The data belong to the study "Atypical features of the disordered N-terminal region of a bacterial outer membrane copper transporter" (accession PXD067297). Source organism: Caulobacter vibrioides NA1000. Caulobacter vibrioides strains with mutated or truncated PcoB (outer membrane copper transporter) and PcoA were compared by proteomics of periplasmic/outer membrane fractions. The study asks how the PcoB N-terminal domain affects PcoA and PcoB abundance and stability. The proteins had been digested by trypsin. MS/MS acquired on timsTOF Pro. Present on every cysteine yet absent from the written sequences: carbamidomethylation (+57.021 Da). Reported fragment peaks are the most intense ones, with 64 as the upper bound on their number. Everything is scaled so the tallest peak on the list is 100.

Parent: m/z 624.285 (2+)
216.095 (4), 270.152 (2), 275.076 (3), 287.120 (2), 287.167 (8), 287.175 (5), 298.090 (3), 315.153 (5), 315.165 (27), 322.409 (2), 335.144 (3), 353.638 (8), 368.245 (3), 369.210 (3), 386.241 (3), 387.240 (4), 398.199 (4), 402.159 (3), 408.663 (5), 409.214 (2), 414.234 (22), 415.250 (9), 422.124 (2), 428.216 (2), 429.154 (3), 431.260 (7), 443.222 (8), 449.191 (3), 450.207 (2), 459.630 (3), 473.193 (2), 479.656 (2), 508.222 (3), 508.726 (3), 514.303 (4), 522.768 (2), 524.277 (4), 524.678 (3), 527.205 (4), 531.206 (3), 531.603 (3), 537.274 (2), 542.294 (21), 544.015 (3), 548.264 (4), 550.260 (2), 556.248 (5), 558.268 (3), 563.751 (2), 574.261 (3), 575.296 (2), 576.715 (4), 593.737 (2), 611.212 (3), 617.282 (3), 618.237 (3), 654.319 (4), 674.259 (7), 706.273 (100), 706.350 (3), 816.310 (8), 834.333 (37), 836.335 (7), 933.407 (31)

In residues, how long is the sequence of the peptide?
Length: 12 residues.

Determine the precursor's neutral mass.
The neutral mass is 1246.555 Da, from (m/z − 1.00728) × 2.

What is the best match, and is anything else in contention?
SGAVVQPCGGCR
Match probability: 0.99

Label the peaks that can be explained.
335.144 is y(2), 449.191 is y(4), 706.273 is y(6), 353.638 is y(6)^2, 834.333 is y(7), 933.407 is y(8), 216.095 is b(3), 315.165 is b(4), 414.234 is b(5), 542.294 is b(6), 508.222 is y(9)-17^2, 524.277 is b(6)-18, 386.241 is a(5), 508.726 is y(9)-17^2 13C

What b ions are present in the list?
b3, b4, b5 and b6.

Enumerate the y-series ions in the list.
y2, y4, y6, y7 and y8.